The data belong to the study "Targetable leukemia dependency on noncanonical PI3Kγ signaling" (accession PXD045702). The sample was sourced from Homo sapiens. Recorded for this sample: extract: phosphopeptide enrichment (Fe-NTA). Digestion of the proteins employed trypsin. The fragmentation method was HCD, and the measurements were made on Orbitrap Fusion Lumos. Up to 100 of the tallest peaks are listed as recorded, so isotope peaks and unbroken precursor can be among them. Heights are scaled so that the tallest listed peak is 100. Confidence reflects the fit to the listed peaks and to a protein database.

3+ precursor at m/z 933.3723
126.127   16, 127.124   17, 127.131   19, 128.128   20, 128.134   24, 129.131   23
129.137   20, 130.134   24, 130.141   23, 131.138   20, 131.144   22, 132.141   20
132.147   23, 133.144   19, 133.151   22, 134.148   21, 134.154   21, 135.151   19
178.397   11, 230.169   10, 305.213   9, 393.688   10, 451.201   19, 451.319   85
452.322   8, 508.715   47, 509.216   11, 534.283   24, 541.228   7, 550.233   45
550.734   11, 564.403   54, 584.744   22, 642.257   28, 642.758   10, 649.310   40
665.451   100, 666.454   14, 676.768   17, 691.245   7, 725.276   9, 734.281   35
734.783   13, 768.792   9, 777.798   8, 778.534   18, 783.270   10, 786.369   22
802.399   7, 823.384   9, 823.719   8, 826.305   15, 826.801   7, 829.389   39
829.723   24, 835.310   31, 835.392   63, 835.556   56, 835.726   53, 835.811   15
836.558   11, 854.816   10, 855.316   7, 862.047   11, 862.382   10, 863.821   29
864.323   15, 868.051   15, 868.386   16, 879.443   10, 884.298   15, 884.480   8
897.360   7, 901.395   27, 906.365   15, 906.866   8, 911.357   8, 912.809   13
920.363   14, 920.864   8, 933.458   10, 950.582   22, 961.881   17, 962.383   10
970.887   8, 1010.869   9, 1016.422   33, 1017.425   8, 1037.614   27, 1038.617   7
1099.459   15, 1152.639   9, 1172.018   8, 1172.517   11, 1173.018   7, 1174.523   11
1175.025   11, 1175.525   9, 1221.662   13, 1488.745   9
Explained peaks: y1 +K(tmtpro) at 451.319 | y2 +L at 564.403 | y3 +T at 665.451 | y4 +L at 778.534 | y5 +G at 835.556 | y6 +D at 950.582 | y7 +S at 1037.614 | y8 +D at 1152.639 | b3 +(tmtpro)-GGD at 534.283 | b4 +D at 649.310 | b5 +H at 786.369 | b5^2+ at 393.688 | b6 +D at 901.395 | b6^2+ at 451.201 | b7 +D at 1016.422 | b7^2+ at 508.715 | y9-98 at 1221.662 | b8-98 at 1099.459 | b8-98^2+ at 550.233 | b10-98^2+ at 691.245 | tag ion at 305.213 | reporter ion at 126.127 | reporter ion at 127.124 | reporter ion at 127.131 | reporter ion at 128.128 | reporter ion at 128.134 | reporter ion at 129.131 | reporter ion at 129.137 | reporter ion at 130.134 | reporter ion at 130.141 | reporter ion at 131.138 | reporter ion at 131.144 | reporter ion at 132.141 | reporter ion at 132.147 | reporter ion at 133.144 | reporter ion at 133.151 | reporter ion at 134.148 | reporter ion at 134.154 | reporter ion at 135.151 | y1 isotope at 452.322 | b7^2+ isotope at 509.216 | b8-98^2+ isotope at 550.734 | y3 isotope at 666.454 | y5 isotope at 836.558 | b7 isotope at 1017.425 | y7 isotope at 1038.617
Best candidate: (tmtpro)-GGDDHDDT(ph)S(ph)DS(ph)DSDGLTLK(tmtpro)
ID confidence: near certain
Intensity explained: 58%; Backbone bonds with an ion: 13 of 18; Protein match: Death-inducer obliterator 1 (DIDO1, Q9BTC0); Organism: Homo sapiens; Residues whose order the peaks leave open: G1-D3, T8-S11